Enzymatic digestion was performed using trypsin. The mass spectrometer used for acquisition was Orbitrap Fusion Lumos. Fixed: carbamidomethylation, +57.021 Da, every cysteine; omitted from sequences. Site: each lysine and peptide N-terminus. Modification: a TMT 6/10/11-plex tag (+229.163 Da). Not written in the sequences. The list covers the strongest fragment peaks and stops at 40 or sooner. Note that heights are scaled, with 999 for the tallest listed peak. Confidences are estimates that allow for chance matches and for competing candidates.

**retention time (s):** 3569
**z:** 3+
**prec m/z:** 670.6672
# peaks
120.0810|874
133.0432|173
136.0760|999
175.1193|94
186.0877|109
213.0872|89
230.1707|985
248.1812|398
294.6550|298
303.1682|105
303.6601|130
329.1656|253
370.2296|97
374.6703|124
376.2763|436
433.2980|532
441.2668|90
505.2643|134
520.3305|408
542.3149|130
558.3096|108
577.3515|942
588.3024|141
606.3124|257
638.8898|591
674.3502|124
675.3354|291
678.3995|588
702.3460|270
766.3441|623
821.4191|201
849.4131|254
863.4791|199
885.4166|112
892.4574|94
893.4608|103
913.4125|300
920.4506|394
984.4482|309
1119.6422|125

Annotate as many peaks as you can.
ion	m/z
imm. F	120.0810
imm. C(cam)	133.0432
imm. Y	136.0760
internal-GQ	186.0877
cleaved tag	230.1707
b2-CH4SO	370.2296
y1	376.2763
y2	433.2980
b3-CH4SO	441.2668
b3	505.2643
y3	520.3305
b4-CH4SO	542.3149
y4	577.3515
b4-H2O	588.3024
b4	606.3124
y5	678.3995
b5-CH4SO	702.3460
b5	766.3441
b6-CH4SO	849.4131
y7	863.4791
a6	885.4166
b6	913.4125
b7-CH4SO	920.4506
b7	984.4482

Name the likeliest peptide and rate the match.
GM[Oxidation]ATCFAYGQTGSGK
Est. probability: 99%

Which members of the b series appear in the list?
b3, b4, b5, b6 and b7.

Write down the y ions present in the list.
y1, y2, y3, y4, y5 and y7.